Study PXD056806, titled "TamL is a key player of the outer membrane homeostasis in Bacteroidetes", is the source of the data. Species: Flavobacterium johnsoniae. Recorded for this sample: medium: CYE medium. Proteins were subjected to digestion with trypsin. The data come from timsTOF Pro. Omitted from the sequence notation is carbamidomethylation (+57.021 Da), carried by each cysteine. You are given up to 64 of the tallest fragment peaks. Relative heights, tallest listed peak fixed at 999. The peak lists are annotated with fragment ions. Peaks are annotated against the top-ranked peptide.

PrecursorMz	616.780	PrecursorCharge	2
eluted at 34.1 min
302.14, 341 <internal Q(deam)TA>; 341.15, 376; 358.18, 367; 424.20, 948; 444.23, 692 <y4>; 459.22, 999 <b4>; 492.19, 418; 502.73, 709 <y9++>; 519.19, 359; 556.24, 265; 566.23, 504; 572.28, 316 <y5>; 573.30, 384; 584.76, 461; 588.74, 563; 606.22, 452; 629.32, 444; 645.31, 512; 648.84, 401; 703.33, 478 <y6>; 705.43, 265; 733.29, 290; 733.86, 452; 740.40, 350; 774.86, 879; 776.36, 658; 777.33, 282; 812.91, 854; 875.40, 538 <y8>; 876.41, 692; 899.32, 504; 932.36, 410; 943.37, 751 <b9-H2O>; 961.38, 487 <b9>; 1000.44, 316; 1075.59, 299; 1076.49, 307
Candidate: DLQ(deam)TAMQGDPR
Est. probability: 95%
Modified residues: deamidation on Q3 | Calculated mass: 1231.5503 Da | Cleavages seen: 7 of 10 | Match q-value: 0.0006 | Protein match: Starch-binding associating with outer membrane (SAMN05444388_101373, A0A1M5GES7) | Protein's organism: Flavobacterium johnsoniae